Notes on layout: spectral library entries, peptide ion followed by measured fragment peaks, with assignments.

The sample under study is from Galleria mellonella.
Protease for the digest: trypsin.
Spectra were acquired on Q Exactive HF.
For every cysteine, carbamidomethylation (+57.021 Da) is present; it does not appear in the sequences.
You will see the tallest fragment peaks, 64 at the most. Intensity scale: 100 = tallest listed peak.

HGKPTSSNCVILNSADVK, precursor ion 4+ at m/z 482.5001
202.083: 18.7 int. SN,
228.135: 12.3 int. LN,
246.182: 46.5 y2,
256.093: 9.4 int. SAD-H2O,
274.104: 21.5 int. SAD,
311.492: 12.3,
323.814: 10.2 b9(3+),
335.681: 19.6,
339.172: 9.7 b7-H2O(2+),
361.210: 19.2 y3,
371.120: 15.8,
378.677: 12.4,
382.708: 8.3,
387.681: 21.0,
388.144: 30.1,
396.687: 31.6 b8-NH3(2+),
405.195: 24.9 b8(2+),
405.702: 17.6,
413.712: 95.9,
422.195: 8.1,
431.197: 16.7,
432.248: 14.0 y4,
433.214: 8.3,
439.710: 48.2,
454.191: 12.2,
458.690: 7.9,
462.704: 9.3,
467.697: 22.8,
468.193: 11.0,
471.217: 22.2,
474.227: 24.4,
476.210: 18.5 b9-H2O(2+),
476.704: 38.0 b9-NH3(2+),
480.730: 9.9,
485.215: 65.4 b9(2+),
486.207: 14.1,
489.244: 13.0,
501.226: 12.8,
505.793: 14.2,
512.241: 17.9,
519.280: 35.3 y5,
520.291: 10.5,
520.752: 22.0,
525.746: 10.1 b10-H2O(2+),
526.240: 10.4 b10-NH3(2+),
533.296: 21.5,
534.750: 26.1 b10(2+),
562.336: 13.3,
605.271: 14.7,
614.318: 8.6,
615.312: 11.8 y6-H2O,
616.296: 19.0 y6-NH3,
633.322: 81.7 y6,
671.378: 14.3,
688.303: 12.5,
706.315: 15.2,
729.381: 12.6 y7-NH3,
740.349: 10.9,
746.406: 100.0 y7,
791.395: 12.1,
801.394: 8.8,
809.389: 11.3 b8,
859.489: 43.8 y8,
969.427: 8.0 b9
Estimated confidence: 0.99

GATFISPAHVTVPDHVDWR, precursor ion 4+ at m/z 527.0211
201.124: 10.2 int. IS,
203.119: 5.4,
209.104: 5.5 int. AH,
209.141: 9.1 int. HV-CO,
212.104: 11.1 b3-H2O,
213.087: 3.8 int. PD,
221.129: 48.0 int. TF-CO,
230.114: 11.2 b3,
231.114: 9.6 int. TF-H2O,
233.165: 21.2 int. FI-CO,
237.135: 9.0 int. HV,
249.123: 10.6 int. TF,
261.161: 5.2 int. FI,
282.182: 4.5,
285.131: 4.8,
306.157: 11.2 int. PAH,
331.178: 17.3,
350.148: 4.9 int. PDH,
356.681: 19.5 y5(2+),
359.171: 5.9 b4-H2O,
361.199: 100.0 y2,
365.196: 6.0,
393.189: 9.0 int. SPAH,
405.224: 7.2 int. PAHV,
437.255: 4.0 int. HVTV,
454.228: 15.8 y11(3+),
462.722: 30.4 y7(2+),
464.262: 4.2,
476.228: 14.0 y3,
478.243: 4.2,
488.264: 4.6,
492.260: 6.4,
506.272: 6.0 int. PAHVT,
510.262: 15.2 y13(3+),
510.597: 19.1 y13(3+) 13C,
533.605: 4.2,
539.266: 13.3 y14(3+),
539.607: 15.4,
562.780: 5.4 y9(2+),
564.240: 12.7 int. PDHVD,
571.323: 6.6,
575.296: 23.6 y4,
584.793: 3.8,
587.330: 6.0,
605.342: 9.8 int. PAHVTV,
612.319: 5.8 y10(2+),
628.313: 6.8,
674.361: 5.5 b7,
680.842: 8.4 y11(2+),
692.375: 5.2,
712.355: 25.1 y5,
716.367: 6.2 y12(2+),
721.425: 6.5,
727.382: 4.8 b8-H2O,
764.888: 6.2 y13(2+),
808.912: 8.2,
827.381: 7.7 y6,
868.490: 6.2,
904.459: 5.1,
906.427: 5.0 y7-H2O,
924.433: 55.8 y7,
1023.494: 7.5 y8,
1124.549: 25.9 y9,
1223.624: 8.9 y10
Estimated confidence: 0.99

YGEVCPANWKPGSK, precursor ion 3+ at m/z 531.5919
201.124: 13.1 int. EV-CO,
217.083: 9.1,
221.092: 42.2 b2,
229.120: 8.3 int. EV,
232.112: 5.6 int. VC-CO,
234.145: 6.0 y2,
240.135: 5.5,
242.114: 6.1 int. PGS,
243.081: 5.9,
258.145: 8.0,
260.105: 14.1 int. VC,
273.135: 7.4 int. NW-CO,
274.104: 9.7,
283.141: 21.2 int. PAN,
286.140: 24.7 int. GEV,
291.166: 9.5 y3,
301.131: 9.9 int. NW,
303.168: 6.5,
305.119: 5.4,
315.181: 7.1 int. WK,
322.141: 5.8 a3,
329.127: 11.3 int. CPA,
350.136: 29.8 b3,
361.200: 6.1,
362.205: 9.4,
370.210: 10.9 y4-H2O,
388.220: 100.0 y4,
421.210: 5.3 a4,
425.720: 5.5,
441.226: 16.2,
443.174: 6.5 int. CPAN,
444.240: 5.6 y8(2+),
446.173: 6.6 int. GEVC,
449.207: 9.6 b4,
469.221: 13.0 int. PANW,
474.245: 5.3,
475.292: 5.9,
492.769: 51.6 y9(2+),
502.896: 5.7,
516.316: 22.4 y5,
563.779: 8.9 y10-H2O(2+),
564.273: 15.0 y10-NH3(2+),
564.767: 10.7,
572.783: 39.2 y10(2+),
580.292: 10.8,
597.316: 29.4 int. PANWK,
609.234: 8.1 b5,
618.321: 12.0,
633.297: 16.3,
675.404: 11.1,
685.310: 6.6,
702.395: 18.8 y6,
715.347: 6.8 y13(2+),
715.855: 7.0 y13(2+) 13C,
753.359: 7.7,
761.403: 5.0,
799.409: 6.9 y7-NH3,
816.434: 32.0 y7,
845.515: 12.8,
850.430: 15.3,
887.475: 20.9 y8,
967.508: 9.5 y9-NH3,
984.529: 89.1 y9,
1144.547: 11.1
Estimated confidence: 0.99